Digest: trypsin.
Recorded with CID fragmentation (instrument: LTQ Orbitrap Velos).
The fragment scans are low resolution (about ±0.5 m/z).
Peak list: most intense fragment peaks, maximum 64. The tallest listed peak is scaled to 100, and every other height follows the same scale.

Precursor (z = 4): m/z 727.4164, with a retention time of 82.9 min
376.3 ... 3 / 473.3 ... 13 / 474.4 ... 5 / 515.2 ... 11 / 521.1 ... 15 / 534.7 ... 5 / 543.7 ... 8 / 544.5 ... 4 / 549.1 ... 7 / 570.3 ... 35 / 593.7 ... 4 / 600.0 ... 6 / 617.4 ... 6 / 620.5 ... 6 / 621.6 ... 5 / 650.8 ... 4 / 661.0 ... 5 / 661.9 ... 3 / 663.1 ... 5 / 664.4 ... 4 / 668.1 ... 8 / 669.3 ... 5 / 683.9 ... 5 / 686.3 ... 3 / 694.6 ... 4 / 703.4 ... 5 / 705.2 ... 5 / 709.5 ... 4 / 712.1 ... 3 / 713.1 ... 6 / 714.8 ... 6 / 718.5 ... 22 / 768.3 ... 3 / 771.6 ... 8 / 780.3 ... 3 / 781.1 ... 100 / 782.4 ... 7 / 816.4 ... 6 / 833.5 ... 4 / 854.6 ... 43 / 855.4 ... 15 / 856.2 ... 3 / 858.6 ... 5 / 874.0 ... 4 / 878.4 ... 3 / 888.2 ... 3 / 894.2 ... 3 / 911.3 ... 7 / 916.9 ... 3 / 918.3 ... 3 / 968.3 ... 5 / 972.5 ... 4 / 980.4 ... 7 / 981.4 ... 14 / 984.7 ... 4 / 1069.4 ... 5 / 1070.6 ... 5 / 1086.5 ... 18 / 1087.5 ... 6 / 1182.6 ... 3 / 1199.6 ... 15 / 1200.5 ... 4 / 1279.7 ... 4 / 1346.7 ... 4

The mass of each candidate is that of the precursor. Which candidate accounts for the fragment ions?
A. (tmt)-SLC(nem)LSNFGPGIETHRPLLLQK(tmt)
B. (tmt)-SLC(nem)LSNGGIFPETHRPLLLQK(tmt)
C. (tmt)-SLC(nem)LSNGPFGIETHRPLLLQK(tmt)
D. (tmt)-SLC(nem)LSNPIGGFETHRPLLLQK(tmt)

The answer is B, (tmt)-SLC(nem)LSNGGIFPETHRPLLLQK(tmt). b and y ions matched to peaks: 11 for A, 18 for B, 10 for C and 12 for D.

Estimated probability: 99%
Matched peaks: 376.3 is y1, 515.2 is y11-H2O+++ or b7++, 521.1 is y11+++, 543.7 is b8++, 570.3 is y12+++, 668.1 is y9++, 771.6 is b4, 781.1 is y11++, 854.6 is y12++, 858.6 is b5, 972.5 is b6, 1086.5 is b8, 1087.5 is b8 iso1, 1182.6 is b9-NH3, 1199.6 is b9, 1200.5 is b9 iso1, 1346.7 is b10